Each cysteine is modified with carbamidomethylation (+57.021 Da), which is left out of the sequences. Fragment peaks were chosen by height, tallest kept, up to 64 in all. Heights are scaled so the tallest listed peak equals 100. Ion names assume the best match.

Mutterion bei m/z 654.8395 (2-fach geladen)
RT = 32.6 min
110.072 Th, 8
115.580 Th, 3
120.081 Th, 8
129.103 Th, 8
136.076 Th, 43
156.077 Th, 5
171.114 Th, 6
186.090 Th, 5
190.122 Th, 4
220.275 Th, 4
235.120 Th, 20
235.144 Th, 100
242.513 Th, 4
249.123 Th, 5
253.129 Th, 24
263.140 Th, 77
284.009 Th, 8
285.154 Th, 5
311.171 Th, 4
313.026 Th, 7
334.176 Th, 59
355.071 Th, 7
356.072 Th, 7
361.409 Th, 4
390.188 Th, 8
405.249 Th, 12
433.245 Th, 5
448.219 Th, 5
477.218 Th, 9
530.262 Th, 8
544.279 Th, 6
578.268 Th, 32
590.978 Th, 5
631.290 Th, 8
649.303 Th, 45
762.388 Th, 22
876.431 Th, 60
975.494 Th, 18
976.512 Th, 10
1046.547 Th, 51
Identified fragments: 156.077 y1 +H; 253.129 y2 +P; 390.188 y3 +H; 477.218 y4 +S; 578.268 y5 +T; 649.303 y6 +A; 762.388 y7 +L; 876.431 y8 +N; 975.494 y9 +V; 1046.547 y10 +A; 263.140 b2 +YV; 334.176 b3 +A; 433.245 b4 +V; 235.120 y2-H2O; 631.290 y6-H2O; 530.262 b5-NH3; 235.144 a2; 405.249 a4; 171.114 int(VA); 285.154 int(AVN); 110.072 immonium H; 136.076 immonium Y
Candidates, best first: {"YVAVNLATSHPH": 0.99}
Mods: none
Chemical formula: C59H89N17O17
Precursor mass error: +1.7 ppm
Species: Homo sapiens

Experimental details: Sample organism: Homo sapiens. Method used for fragmentation: HCD.